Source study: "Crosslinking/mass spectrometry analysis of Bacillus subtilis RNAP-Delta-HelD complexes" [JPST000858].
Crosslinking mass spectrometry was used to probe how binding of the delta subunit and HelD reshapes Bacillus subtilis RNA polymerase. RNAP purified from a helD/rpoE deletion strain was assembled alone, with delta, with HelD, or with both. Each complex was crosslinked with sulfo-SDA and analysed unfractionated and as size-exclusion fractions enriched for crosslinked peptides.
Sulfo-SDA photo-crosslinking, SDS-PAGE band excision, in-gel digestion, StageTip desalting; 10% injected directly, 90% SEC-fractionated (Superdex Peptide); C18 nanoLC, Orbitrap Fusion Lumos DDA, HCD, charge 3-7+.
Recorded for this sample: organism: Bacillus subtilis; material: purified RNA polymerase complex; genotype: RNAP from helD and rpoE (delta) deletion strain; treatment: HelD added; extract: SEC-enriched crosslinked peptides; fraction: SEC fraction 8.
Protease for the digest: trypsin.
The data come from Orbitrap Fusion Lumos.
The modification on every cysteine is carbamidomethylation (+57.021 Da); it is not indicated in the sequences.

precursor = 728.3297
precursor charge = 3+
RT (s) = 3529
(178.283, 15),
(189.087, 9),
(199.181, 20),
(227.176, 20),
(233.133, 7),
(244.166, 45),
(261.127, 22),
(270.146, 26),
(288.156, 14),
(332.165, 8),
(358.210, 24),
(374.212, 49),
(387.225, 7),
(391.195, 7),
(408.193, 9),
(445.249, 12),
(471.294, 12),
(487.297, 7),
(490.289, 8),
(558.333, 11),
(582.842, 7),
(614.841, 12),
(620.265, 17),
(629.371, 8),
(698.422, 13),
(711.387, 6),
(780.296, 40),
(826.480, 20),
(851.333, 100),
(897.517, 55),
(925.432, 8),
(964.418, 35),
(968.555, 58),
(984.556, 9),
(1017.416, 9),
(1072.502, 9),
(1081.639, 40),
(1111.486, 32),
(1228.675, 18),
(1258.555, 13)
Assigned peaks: 391.195 y3 | 620.265 y5 | 780.296 y6 | 851.333 y7 | 964.418 y8 | 1111.486 y9 | 1258.555 y10 | 189.087 b2 | 288.156 b3 | 387.225 b4 | 925.432 b8 | 1072.502 b9 | 270.146 b3-H2O | 408.193 internal PYF
What it could be:
- STVVYDPYFFIACNDESR	99%
Modified residues: only the fixed ones
Bonds covered: 10 of 17
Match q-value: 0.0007
Residues the ladder does not order: S1-T2, Y5-Y8, N14-D15, E16-R18